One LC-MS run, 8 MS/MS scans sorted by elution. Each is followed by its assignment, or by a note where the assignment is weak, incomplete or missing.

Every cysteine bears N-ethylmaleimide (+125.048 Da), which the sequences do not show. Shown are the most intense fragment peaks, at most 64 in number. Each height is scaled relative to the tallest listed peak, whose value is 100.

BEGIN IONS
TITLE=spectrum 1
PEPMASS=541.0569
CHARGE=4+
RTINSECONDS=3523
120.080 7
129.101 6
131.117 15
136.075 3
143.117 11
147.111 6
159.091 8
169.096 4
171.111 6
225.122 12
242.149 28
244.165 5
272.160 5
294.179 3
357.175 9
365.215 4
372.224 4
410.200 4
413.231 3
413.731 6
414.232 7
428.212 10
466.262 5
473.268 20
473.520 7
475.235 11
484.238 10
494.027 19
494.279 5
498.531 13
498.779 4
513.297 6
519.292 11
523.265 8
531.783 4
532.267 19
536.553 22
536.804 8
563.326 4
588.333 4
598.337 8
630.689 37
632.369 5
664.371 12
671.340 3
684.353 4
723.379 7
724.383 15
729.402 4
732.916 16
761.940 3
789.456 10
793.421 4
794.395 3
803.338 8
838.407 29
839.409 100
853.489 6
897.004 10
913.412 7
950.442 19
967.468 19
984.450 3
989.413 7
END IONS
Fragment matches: {"147.111": "y(1) +K", "413.231": "y(8)++", "732.916": "y(14)++", "789.456": "y(15)++ +I", "897.004": "y(17)++ +SQ", "598.337": "y(17)+++", "630.689": "y(18)+++ +P", "473.268": "y(18)++++", "664.371": "y(19)+++ +T", "498.531": "y(19)++++", "171.111": "b(2) +GL", "272.160": "b(3) +T", "129.101": "y(1)-H2O", "143.117": "a(2)", "244.165": "a(3)", "536.553": "prec-H2O++++", "536.804": "prec-NH3++++", "473.520": "y(18)++++ 13C", "498.779": "y(19)++++ 13C"}
Hits:
#1 GLTPSQIGVVLRDSHGVAQVK (prob. 90%)
Theoretical neutral mass: 2160.2015 Da; Precursor error: -1.4 ppm; Backbone bonds with an ion: 7 of 20

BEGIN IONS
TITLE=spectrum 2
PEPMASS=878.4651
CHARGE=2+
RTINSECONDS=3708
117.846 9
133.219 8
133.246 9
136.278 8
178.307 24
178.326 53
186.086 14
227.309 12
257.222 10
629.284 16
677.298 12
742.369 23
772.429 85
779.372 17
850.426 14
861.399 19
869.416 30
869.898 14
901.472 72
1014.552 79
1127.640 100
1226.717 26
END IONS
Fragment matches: {"772.429": "y(7)", "901.472": "y(8) +E", "1014.552": "y(9) +I", "1127.640": "y(10) +L", "1226.717": "y(11) +V", "186.086": "b(2) +NA", "629.284": "b(6)", "742.369": "b(7) +L"}
Hits:
#1 NASEQVLIEPSINSVR (prob. 90%)
Theoretical neutral mass: 1754.9163 Da; Precursor error: -0.4 ppm; Backbone bonds with an ion: 6 of 15

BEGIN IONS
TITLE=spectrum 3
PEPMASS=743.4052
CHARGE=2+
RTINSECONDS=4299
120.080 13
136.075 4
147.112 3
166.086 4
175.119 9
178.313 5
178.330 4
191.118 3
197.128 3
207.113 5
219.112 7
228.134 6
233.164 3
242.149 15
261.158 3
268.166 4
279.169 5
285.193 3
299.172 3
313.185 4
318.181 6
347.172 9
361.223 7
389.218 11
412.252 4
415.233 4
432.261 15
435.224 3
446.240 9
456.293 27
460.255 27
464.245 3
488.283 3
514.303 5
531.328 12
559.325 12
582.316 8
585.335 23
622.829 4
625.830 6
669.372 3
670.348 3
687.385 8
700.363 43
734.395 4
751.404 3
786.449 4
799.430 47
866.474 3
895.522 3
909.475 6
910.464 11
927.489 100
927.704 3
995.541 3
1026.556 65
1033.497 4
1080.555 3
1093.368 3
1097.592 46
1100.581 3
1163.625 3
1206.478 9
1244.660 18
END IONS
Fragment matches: {"175.119": "y(1) +R", "456.293": "y(4) +PAI", "585.335": "y(5) +E", "700.363": "y(6) +D", "799.430": "y(7) +V", "927.489": "y(8) +Q", "464.245": "y(8)++", "1026.556": "y(9) +V", "1097.592": "y(10) +A", "1244.660": "y(11) +F", "622.829": "y(11)++", "242.149": "b(3) +AGI", "389.218": "b(4) +F", "460.255": "b(5) +A", "559.325": "b(6) +V", "687.385": "b(7) +Q", "786.449": "b(8) +V", "909.475": "y(8)-H2O", "910.464": "y(8)-NH3", "669.372": "b(7)-H2O", "670.348": "b(7)-NH3", "361.223": "a(4)", "432.261": "a(5)", "531.328": "a(6)", "734.395": "prec-H2O++", "191.118": "int. FA-CO", "219.112": "int. FA", "228.134": "int. VQ", "233.164": "int. IF-CO", "261.158": "int. IF", "299.172": "int. AVQ", "318.181": "int. GIF", "446.240": "int. FAVQ", "120.080": "immonium F"}
Hits:
#1 AGIFAVQVDEPAIR (prob. 99%)
Theoretical neutral mass: 1484.7987 Da; Precursor error: -1.9 ppm; Backbone bonds with an ion: 9 of 13

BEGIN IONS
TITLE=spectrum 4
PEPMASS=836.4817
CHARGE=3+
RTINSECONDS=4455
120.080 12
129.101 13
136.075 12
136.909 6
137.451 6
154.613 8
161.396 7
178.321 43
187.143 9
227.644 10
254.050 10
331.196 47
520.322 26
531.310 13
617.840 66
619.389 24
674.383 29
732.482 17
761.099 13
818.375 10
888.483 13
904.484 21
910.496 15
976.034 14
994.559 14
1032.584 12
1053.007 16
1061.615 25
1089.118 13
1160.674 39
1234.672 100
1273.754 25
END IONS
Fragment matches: {"331.196": "y(3) +PSK", "910.496": "y(8)", "1234.672": "y(11) +PNI", "617.840": "y(11)++", "674.383": "y(12)++ +L", "888.483": "y(17)++", "994.559": "y(19)++ +VI", "520.322": "b(5)", "619.389": "b(6) +V", "732.482": "b(7) +I", "1061.615": "b(11)", "531.310": "b(11)++", "1160.674": "b(12) +V", "1273.754": "b(13) +L", "976.034": "b(19)++", "1032.584": "b(20)++ +L", "1089.118": "b(21)++ +L", "129.101": "y(1)-H2O"}
Hits:
#1 LLGHVVISQGGVLPNIHSELLPSK (prob. 90%)
Theoretical neutral mass: 2506.4271 Da; Precursor error: -1.5 ppm; Backbone bonds with an ion: 10 of 23

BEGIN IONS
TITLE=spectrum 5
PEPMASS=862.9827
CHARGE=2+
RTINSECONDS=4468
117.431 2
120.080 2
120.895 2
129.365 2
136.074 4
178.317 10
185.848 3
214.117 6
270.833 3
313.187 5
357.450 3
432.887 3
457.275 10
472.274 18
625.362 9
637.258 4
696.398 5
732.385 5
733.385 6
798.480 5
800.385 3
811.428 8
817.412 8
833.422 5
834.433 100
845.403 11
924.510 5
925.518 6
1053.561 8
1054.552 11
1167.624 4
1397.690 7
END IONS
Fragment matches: {"472.274": "y(4)", "313.187": "b(3) +ALQ", "845.403": "b(8)"}
Hits:
#1 ALQISM[+15.9949]NAPVLVPLDK (prob. 60%)
Probable second peptide in the scan: VNLDDLELDAPAPAAAK/2 at m/z 861.95, with b(2) 214.117, y(5) 457.275, y(7) 625.362, y(9) 811.428, y(10) 924.510, y(11) 1053.561

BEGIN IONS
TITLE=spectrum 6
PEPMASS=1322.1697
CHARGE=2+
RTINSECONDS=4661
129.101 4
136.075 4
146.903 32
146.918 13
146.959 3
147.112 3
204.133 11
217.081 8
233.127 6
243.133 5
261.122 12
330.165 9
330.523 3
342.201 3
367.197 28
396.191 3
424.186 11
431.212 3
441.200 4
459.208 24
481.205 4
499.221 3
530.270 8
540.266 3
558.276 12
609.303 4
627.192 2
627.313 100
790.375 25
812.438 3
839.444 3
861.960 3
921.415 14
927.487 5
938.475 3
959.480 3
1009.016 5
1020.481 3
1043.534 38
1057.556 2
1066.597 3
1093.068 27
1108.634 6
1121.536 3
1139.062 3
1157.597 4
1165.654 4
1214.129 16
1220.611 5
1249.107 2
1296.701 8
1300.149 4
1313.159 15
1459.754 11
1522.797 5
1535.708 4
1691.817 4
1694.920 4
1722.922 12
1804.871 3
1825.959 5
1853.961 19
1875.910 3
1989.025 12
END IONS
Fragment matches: {"147.112": "y(1) +K", "204.133": "y(2) +G", "367.197": "y(3) +Y", "627.313": "y(5) +PY", "790.375": "y(6) +Y", "921.415": "y(7) +M", "1020.481": "y(8) +V", "1121.536": "y(9) +T", "1535.708": "y(13)", "1691.817": "y(14) +R", "1804.871": "y(15) +I", "1875.910": "y(16) +A", "938.475": "y(16)++", "1989.025": "y(17) +I", "1043.534": "y(18)++ +P", "1093.068": "y(19)++ +V", "1157.597": "y(20)++ +E", "1214.129": "y(21)++ +L", "217.081": "b(2) +SE", "330.165": "b(3) +L", "459.208": "b(4) +E", "558.276": "b(5) +V", "839.444": "b(8) +PIA", "1108.634": "b(10) +IR", "1522.797": "b(14)", "812.438": "b(15)++ +T", "1722.922": "b(16) +V", "861.960": "b(16)++", "1853.961": "b(17) +M", "927.487": "b(17)++", "1009.016": "b(18)++ +Y", "1057.556": "b(19)++ +P", "1139.062": "b(20)++ +Y", "1220.611": "b(21)++ +Y", "1249.107": "b(22)++ +G", "129.101": "y(1)-H2O", "441.200": "b(4)-H2O", "540.266": "b(5)-H2O", "431.212": "a(4)", "1694.920": "a(16)", "1825.959": "a(17)", "1313.159": "prec-H2O++", "233.127": "int. YP-CO", "243.133": "int. EL", "261.122": "int. YP", "342.201": "int. LEV", "424.186": "int. YPY", "481.205": "int. PYYG", "136.075": "immonium Y"}
Hits:
#1 SELEVPIAIRPTSETVMYPYYGK (prob. 99%)
Theoretical neutral mass: 2642.3302 Da; Precursor error: -2.0 ppm; Backbone bonds with an ion: 18 of 22

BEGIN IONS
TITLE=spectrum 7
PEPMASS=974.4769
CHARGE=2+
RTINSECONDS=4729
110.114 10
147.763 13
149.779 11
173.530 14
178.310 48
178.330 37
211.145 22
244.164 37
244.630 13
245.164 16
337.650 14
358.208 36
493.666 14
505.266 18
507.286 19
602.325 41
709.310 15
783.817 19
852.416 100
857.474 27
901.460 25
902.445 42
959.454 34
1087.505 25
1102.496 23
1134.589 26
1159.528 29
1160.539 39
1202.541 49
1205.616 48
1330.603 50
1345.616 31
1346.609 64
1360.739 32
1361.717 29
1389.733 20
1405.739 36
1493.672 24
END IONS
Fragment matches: {"902.445": "y(7)", "959.454": "y(8) +G", "1087.505": "y(9) +Q", "1202.541": "y(10) +D", "1330.603": "y(11) +Q", "505.266": "b(4)", "358.208": "y(3)-NH3"}
Hits:
#1 LIYDLQDQGGELCSLR (prob. 90%)
Theoretical neutral mass: 1946.9408 Da; Precursor error: -0.8 ppm; Backbone bonds with an ion: 6 of 15

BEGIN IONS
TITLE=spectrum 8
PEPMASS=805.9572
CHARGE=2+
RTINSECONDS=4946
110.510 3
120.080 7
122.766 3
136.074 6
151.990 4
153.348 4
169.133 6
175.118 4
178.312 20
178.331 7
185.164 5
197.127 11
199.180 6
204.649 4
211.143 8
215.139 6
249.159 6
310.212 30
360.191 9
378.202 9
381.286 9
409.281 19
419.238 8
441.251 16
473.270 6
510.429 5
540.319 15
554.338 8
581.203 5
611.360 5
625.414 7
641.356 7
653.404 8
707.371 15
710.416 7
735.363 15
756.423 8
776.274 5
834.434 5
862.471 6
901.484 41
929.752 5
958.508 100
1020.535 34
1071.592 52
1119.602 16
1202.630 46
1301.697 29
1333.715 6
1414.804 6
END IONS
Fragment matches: {"175.118": "y(1) +R", "419.238": "y(3) +PF", "901.484": "y(9)", "958.508": "y(10) +G", "1071.592": "y(11) +I", "1202.630": "y(12) +M", "1301.697": "y(13) +V", "756.423": "y(15)++ +PI", "197.127": "b(2) +VP", "310.212": "b(3) +I", "409.281": "b(4) +V", "540.319": "b(5) +M", "653.404": "b(6) +I", "169.133": "a(2)", "381.286": "a(4)", "211.143": "int. PI", "441.251": "int. PIVM", "554.338": "int. PIVMI", "611.360": "int. PIVMIG", "120.080": "immonium F"}
Hits:
#1 VPIVMIGPGTGVAPFR (prob. 99%)
Theoretical neutral mass: 1609.9014 Da; Precursor error: -1.0 ppm; Backbone bonds with an ion: 9 of 15

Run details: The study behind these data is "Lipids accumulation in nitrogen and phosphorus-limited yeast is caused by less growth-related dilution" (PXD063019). Species listed for the study: Yarrowia lipolytica and Rhodotorula toruloides. Sample details: strain: IFO0880; material: cells; method: label-free data-dependent acquisition, Orbitrap Fusion Lumos. Enzymatic digestion was performed using trypsin. Method used for fragmentation: HCD.